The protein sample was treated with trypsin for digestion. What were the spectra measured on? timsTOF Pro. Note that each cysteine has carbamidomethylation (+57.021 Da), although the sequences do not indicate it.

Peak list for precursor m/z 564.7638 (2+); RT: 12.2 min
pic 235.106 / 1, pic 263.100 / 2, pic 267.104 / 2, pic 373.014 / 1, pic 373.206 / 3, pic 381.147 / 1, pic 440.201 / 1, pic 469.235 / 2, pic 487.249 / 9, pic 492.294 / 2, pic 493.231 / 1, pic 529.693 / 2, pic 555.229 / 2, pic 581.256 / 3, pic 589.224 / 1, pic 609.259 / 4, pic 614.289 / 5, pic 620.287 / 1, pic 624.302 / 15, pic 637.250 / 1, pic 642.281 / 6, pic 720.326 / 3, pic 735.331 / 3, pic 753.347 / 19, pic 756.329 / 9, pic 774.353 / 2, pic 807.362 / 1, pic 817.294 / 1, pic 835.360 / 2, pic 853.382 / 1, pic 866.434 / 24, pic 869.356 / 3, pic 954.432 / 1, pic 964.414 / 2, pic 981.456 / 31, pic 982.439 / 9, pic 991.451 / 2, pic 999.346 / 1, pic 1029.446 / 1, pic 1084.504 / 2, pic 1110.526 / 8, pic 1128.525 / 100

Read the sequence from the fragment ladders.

Precursor: m/z 564.7638; charge: 2+; neutral mass: 1127.513 Da.

Start at 19.018 (water plus a proton) and follow the y series from the C-terminus:
y(n) 373.206: +354.188 = a gap that this step does not resolve
y(n) 487.249: +114.043 = N
y(n) 624.302: +137.053 = H
y(n) 753.347: +129.045 = E
y(n) 866.434: +113.087 = L/I
y(n) 981.456: +115.022 = D
The last y ion falls 147.06 short of MH+, which corresponds to F

b ladder as read from the N-terminus, with a proton (1.007) as the base:
b2 263.100: +262.093 = a gap that may be D + F, or M + M (this step gives no order)
b(n) 642.281: +379.181 = a gap that this step does not resolve
b(n) 756.329: +114.048 = N
b(n) 853.382: +97.053 = P
b(n) 982.439: +129.057 = E
Delta (MH+ - H2O - last b): 128.07 = K

This spectrum was matched to FDIEHNPEK, which has a computed mass of 1127.525 Da. Caveat: nothing in these steps tells L from I.

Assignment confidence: 0.99
Annotation: 235.11 = a2 | 263.10 = b2 | 373.21 = y3 | 381.15 = internal EHN | 469.24 = y4-H2O | 487.25 = y4 | 614.29 = a5 | 624.30 = y5 | 642.28 = b5 | 735.33 = y6-H2O | 753.35 = y6 | 756.33 = b6 | 835.36 = b7-H2O | 853.38 = b7 | 866.43 = y7 | 954.43 = a8 | 964.41 = b8-H2O | 981.46 = y8 | 982.44 = b8 | 1128.53 = precursor